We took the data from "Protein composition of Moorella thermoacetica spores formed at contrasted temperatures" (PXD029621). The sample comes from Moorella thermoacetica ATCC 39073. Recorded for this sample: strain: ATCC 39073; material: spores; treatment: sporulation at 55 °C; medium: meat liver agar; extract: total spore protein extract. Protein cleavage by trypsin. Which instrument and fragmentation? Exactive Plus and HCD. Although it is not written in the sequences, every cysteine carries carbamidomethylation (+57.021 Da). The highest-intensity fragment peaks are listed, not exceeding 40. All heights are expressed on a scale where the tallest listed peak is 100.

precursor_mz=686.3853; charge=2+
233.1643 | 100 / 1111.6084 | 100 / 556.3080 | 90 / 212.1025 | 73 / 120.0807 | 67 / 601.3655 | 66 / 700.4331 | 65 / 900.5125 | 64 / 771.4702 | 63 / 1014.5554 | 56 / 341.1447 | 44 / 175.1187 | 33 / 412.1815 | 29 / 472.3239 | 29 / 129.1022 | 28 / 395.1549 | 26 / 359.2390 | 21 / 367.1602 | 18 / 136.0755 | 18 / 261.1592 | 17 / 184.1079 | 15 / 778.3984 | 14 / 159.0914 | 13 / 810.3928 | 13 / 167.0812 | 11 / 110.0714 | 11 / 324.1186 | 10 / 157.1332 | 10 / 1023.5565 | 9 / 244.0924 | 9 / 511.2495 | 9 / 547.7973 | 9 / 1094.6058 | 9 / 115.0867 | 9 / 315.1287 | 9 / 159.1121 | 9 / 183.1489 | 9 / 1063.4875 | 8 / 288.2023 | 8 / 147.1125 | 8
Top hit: FIPNEAVEIAIR, probability 0.99
Precursor error: +0.2 ppm
Bonds covered: 10 of 11
Source protein: Stage IV sporulation protein A (Moth_1319, Q2RIV7)
Taxon: Moorella thermoacetica
Precursor neutral mass: 1370.756 Da
Residues the ladder does not order: F1-I2
Identified fragments:
233.1643 | 100 "a2" / 1111.6084 | 100 "y10" / 556.3080 | 90 "y10++" / 212.1025 | 73 "internal-PN" / 120.0807 | 67 "Imm-F" / 601.3655 | 66 "y5" / 700.4331 | 65 "y6" / 900.5125 | 64 "y8" / 771.4702 | 63 "y7" / 1014.5554 | 56 "y9" / 341.1447 | 44 "internal-PNE" / 175.1187 | 33 "y1" / 412.1815 | 29 "internal-PNEA" / 472.3239 | 29 "y4" / 129.1022 | 28 "none" / 395.1549 | 26 "none" / 359.2390 | 21 "y3" / 367.1602 | 18 "none" / 136.0755 | 18 "none" / 261.1592 | 17 "b2" / 184.1079 | 15 "internal-PN-CO" / 778.3984 | 14 "none" / 159.0914 | 13 "none" / 810.3928 | 13 "none" / 167.0812 | 11 "none" / 110.0714 | 11 "none" / 324.1186 | 10 "none" / 157.1332 | 10 "none" / 1023.5565 | 9 "none" / 244.0924 | 9 "internal-NE" / 511.2495 | 9 "internal-PNEAV" / 547.7973 | 9 "y10-NH3++" / 1094.6058 | 9 "none" / 115.0867 | 9 "none" / 315.1287 | 9 "internal-NEA" / 159.1121 | 9 "none" / 183.1489 | 9 "none" / 1063.4875 | 8 "none" / 288.2023 | 8 "y2" / 147.1125 | 8 "none"